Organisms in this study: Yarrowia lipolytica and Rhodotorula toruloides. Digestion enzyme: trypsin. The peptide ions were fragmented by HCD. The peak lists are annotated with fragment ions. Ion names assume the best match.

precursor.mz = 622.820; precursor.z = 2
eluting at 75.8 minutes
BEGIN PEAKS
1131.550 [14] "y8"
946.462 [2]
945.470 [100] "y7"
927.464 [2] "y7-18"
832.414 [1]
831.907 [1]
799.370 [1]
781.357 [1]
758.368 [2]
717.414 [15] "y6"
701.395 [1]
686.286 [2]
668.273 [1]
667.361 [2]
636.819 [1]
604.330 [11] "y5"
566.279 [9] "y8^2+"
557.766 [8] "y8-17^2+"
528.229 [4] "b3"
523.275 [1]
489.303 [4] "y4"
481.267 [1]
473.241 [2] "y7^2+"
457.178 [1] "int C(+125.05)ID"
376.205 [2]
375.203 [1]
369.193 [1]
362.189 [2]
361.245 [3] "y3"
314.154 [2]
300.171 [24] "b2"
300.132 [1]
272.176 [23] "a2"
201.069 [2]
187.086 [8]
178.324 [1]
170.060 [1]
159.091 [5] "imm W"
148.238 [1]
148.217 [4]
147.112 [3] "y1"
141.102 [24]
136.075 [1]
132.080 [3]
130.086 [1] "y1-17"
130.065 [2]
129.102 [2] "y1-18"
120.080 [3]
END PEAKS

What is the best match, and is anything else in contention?
1. LWC(+125.05)IDQTLK (0.99)

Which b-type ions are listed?
b2 and b3.

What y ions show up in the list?
y1, y3, y4, y5, y6, y7 and y8.

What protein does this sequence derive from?
Adenosylhomocysteinase (AAT19DRAFT_12912, A0A2T0AD12, Rhodotorula toruloides), residues 107 to 115; the same sequence is also encoded elsewhere (other genes: 3).